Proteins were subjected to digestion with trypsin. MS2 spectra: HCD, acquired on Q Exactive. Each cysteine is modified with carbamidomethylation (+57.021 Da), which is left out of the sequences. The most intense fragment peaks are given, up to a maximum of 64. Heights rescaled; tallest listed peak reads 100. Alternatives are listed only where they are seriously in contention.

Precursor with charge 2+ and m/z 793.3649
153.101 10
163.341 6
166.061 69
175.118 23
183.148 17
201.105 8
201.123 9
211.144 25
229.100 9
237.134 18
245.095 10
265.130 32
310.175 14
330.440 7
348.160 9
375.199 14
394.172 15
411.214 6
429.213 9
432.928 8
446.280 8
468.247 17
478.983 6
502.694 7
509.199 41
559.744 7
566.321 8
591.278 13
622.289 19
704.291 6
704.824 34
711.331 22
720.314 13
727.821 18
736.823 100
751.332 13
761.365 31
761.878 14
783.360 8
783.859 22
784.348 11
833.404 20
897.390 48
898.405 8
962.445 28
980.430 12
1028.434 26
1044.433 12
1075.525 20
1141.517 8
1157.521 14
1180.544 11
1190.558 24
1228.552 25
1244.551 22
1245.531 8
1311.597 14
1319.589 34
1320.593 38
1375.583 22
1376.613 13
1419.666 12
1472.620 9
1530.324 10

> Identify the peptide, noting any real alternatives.
IPMSLM(+15.99)GENEGTYK
ID confidence: fairly confident

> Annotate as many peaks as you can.
a2: 183.148
b2: 211.144
y2: 310.175
internal SLM(+15.99): 348.160
b4-H2O: 411.214
b4: 429.213
y4: 468.247
y13-CH4SO 2+: 704.824
y6: 711.331
y13-H2O 2+: 727.821
y13 2+: 736.823
parent-CH4SO 2+: 761.365
parent-H2O 2+: 784.348
y8: 897.390
y9-CH4SO: 980.430
y9: 1044.433
y10: 1157.521
y11-CH4SO: 1180.544
y11: 1244.551
y12: 1375.583
y13: 1472.620